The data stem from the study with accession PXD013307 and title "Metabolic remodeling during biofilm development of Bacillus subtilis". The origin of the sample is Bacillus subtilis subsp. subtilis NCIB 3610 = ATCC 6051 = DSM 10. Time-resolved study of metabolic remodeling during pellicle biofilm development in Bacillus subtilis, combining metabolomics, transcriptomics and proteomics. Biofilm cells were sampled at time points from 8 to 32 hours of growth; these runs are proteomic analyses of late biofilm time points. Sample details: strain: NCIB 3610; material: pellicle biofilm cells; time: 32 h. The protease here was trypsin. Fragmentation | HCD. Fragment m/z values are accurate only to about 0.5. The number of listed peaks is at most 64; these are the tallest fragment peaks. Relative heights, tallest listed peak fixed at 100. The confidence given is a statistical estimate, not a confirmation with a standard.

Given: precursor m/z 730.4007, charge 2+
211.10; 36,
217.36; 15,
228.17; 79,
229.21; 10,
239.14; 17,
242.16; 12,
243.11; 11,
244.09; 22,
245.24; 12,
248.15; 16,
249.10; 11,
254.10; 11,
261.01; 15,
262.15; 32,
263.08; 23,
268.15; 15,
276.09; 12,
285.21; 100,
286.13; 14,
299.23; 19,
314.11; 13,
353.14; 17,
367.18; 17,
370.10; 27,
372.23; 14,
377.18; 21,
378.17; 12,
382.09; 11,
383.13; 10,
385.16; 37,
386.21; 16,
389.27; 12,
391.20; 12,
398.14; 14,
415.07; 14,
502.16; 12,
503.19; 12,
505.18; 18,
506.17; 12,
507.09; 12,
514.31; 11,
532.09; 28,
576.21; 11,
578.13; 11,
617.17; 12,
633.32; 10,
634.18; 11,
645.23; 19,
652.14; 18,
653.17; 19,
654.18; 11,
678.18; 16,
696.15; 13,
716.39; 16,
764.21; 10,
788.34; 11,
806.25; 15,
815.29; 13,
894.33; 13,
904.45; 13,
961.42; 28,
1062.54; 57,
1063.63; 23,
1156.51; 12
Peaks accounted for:
| m/z | ion |
|---|---|
| 248.15 | y2 |
| 385.16 | y3 |
| 645.23 | y5 |
| 716.39 | y6 |
| 904.45 | y8 |
| 961.42 | y9 |
| 1062.54 | y10 |
| 228.17 | b2 |
| 285.21 | b3 |
| 398.14 | b4 |
| 815.29 | b9 |
| 367.18 | y3-H2O |
| 514.31 | y4-H2O |
| 211.10 | b2-NH3 |
| 268.15 | b3-NH3 |
| 532.09 | y4 or y10 2+ |
| 1063.63 | y10 13C |
First choice: VQGITGSTALFHTK
Posterior probability: 0.99
Other contenders: none close
Mods: none
Formula: C65H106N18O20
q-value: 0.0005
Taxon: Bacillus subtilis
Precursor neutral mass: 1458.787 Da
Residues the ladder does not order: V1-Q2, S7-T8, L10-F11, T13-K14